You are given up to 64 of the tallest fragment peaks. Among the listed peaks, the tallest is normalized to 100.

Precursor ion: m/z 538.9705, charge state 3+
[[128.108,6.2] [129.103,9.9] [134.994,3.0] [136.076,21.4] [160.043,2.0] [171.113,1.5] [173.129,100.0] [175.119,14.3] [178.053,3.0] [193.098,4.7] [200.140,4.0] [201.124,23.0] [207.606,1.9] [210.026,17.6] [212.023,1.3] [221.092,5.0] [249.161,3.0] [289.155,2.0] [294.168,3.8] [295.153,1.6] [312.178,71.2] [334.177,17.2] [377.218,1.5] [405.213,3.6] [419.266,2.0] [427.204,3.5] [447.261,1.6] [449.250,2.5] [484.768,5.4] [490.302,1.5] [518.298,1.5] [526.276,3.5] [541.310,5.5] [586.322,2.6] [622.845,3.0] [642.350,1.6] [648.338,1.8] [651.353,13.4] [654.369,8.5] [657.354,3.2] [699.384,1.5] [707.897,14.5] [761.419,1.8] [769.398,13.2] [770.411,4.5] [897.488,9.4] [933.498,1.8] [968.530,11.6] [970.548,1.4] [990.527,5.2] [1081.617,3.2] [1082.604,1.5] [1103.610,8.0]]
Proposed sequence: SILGYLAKDKVDHR
Certainty: 0.99
Mods: none | Molecular formula: C72H119N21O21 | Intensity explained: 81% | Cleavages seen: 12 of 13 | Measured neutral mass: 1613.890 Da
Assignments:
136.076 Y immonium
171.113 int LG
173.129 a2
175.119 y1
193.098 int GY-CO
200.140 int AK
201.124 b2
221.092 int GY
294.168 y2-H2O
295.153 y2-NH3
312.178 y2
334.177 int LGY
405.213 int GYLA
427.204 y3
447.261 int ILGY
449.250 y7++
484.768 y8++
526.276 y4
541.310 y9++
622.845 y10++
642.350 y11-H2O++
651.353 y11++
654.369 y5
699.384 y12-NH3++
707.897 y12++
769.398 y6
897.488 y7
968.530 y8
1081.617 y9

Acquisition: Protease used: trypsin. How were the spectra acquired? On Q Exactive HF, using HCD.